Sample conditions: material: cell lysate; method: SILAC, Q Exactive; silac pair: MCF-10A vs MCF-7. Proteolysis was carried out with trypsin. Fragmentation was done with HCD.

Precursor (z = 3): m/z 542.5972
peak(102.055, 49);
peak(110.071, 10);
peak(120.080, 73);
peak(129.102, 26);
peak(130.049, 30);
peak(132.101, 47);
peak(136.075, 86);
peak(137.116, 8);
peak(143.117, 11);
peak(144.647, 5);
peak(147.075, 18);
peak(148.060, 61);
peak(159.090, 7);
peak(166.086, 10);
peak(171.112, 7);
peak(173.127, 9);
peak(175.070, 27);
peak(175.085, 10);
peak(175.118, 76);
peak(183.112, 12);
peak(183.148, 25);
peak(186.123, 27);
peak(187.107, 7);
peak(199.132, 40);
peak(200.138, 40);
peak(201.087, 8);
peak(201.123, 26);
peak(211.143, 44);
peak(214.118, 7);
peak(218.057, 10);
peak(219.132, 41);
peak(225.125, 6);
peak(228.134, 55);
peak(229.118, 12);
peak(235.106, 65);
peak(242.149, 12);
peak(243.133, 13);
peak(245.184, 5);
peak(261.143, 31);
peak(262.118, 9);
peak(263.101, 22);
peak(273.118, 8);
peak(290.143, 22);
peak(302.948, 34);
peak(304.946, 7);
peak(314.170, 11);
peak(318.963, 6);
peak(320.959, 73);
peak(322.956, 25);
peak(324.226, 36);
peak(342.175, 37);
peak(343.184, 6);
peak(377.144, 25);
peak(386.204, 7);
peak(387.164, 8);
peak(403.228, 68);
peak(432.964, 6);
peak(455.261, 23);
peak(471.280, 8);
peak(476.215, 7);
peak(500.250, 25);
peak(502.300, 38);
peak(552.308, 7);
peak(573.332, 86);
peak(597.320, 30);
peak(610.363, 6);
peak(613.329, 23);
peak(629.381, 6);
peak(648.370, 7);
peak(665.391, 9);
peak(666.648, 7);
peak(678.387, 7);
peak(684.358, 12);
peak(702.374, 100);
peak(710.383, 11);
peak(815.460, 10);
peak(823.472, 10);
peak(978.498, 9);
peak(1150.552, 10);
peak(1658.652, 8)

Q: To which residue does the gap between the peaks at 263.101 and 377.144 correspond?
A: For a gap of 114.043, the match is asparagine (N), with residue mass 114.043.

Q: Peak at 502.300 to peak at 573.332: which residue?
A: Peak-to-peak difference 71.032; matches alanine (A), residue mass 71.037.

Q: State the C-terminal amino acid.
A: R = arginine.

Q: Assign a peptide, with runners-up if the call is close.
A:
  DFNVGDYIQ(deam)AVLDR (prob. 99%)

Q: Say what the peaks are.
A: 120.080 [Imm-F]; 136.075 [Imm-Y]; 175.118 [y1]; 235.106 [a2]; 263.101 [b2]; 273.118 [y2-NH3]; 290.143 [y2]; 314.170 [int IQ(deam)A]; 343.184 [y6-NH3(2+)]; 377.144 [b3]; 386.204 [y3-NH3]; 403.228 [y3]; 476.215 [b4]; 502.300 [y4]; 573.332 [y5]; 684.358 [y6-H2O]; 702.374 [y6]; 815.460 [y7]; 1150.552 [y10]

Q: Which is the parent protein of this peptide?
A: Glycogen phosphorylase, liver form (PYGL, P06737), residues 257 to 270.

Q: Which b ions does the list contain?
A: b2, b3 and b4.

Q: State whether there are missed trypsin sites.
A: No.